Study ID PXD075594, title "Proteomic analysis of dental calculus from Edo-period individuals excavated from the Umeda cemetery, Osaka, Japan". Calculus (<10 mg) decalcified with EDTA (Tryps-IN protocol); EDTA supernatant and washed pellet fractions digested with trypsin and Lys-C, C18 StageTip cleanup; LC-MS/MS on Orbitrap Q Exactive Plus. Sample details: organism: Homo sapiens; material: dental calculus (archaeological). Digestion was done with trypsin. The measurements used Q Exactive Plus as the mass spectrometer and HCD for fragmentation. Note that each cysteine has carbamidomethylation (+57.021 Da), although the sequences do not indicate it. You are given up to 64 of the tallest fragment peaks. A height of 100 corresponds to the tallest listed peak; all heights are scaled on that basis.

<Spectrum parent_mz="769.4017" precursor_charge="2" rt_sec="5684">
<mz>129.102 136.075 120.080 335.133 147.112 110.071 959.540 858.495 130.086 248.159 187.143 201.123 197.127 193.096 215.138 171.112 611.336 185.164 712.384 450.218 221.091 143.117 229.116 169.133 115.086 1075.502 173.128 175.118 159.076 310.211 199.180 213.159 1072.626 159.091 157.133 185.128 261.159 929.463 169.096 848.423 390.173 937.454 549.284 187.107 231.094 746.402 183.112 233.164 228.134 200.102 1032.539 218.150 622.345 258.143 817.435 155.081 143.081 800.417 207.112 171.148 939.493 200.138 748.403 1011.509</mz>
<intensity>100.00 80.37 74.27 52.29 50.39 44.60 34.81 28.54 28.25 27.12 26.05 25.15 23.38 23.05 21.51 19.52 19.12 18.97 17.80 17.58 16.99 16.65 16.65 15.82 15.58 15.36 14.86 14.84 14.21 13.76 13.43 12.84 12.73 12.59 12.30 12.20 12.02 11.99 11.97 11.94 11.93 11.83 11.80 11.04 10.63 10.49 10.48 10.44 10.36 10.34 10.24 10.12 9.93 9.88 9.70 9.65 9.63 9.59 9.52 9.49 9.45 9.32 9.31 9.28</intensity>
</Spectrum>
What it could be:
* GYNMITPVLVSN[+0.9840]TK	98%
Formula: C68H112N16O22S | Monoisotopic mass: 1536.7858 Da | Share of listed intensity explained: 41% | Cleavages seen: 9 of 13 | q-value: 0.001 | Observed mass: 1536.789 Da | Order not fixed by the main ion series: G1-Y2, P7-L9, S11-N12
Annotated peaks: {"y1-18": 129.102, "y1-17": 130.086, "imm. Y": 136.075, "y1": 147.112, "a2": 193.096, "b2": 221.091, "y2": 248.159, "internal PVL": 310.211, "b3": 335.133, "y4": 450.218, "y5": 549.284, "internal PVLVSN[+0.9840]": 611.336, "y8": 858.495, "y9": 959.540, "y10": 1072.626}